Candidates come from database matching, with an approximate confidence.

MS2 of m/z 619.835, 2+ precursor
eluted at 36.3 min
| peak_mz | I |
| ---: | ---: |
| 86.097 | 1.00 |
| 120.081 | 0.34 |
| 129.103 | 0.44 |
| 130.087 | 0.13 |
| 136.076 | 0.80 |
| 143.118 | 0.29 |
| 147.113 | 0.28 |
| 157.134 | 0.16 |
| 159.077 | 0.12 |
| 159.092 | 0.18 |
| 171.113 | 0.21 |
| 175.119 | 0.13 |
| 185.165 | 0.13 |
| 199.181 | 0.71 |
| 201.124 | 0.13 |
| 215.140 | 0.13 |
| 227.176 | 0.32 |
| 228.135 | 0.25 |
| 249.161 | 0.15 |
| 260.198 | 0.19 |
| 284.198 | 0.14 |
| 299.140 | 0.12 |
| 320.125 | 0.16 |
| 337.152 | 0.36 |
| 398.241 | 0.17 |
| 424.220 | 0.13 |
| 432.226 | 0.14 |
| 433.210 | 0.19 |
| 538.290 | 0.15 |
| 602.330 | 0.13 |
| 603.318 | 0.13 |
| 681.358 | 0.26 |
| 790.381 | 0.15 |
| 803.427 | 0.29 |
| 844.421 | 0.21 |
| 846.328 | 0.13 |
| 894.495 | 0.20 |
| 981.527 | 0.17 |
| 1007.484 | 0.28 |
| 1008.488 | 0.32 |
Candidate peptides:
* VGTSGSLVYDLK | 90%
Bond coverage: 5 of 11
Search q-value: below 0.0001
Stretches of unproven order: V1-T3, G5-V8, Y9-D10
Fragment assignments: Imm-L/I = 86.097 | Imm-Y = 136.076 | a(2) = 129.103 | y(1) = 147.113 | y(8) = 894.495 | y(2) = 260.198 | y(9) = 981.527 | y(4) = 538.290 | y(1)-NH3 = 130.087

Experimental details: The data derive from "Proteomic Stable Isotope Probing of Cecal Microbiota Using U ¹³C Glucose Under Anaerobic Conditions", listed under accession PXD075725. Experimental condition: organism: mouse cecal microbiota; treatment: 100% U-13C glucose labelling; medium: deoxygenated M9 medium with 0.3 g/L sodium thioglycolate; setting: anaerobic incubation. Digestion enzyme: trypsin. Acquired on Orbitrap Fusion Lumos with HCD.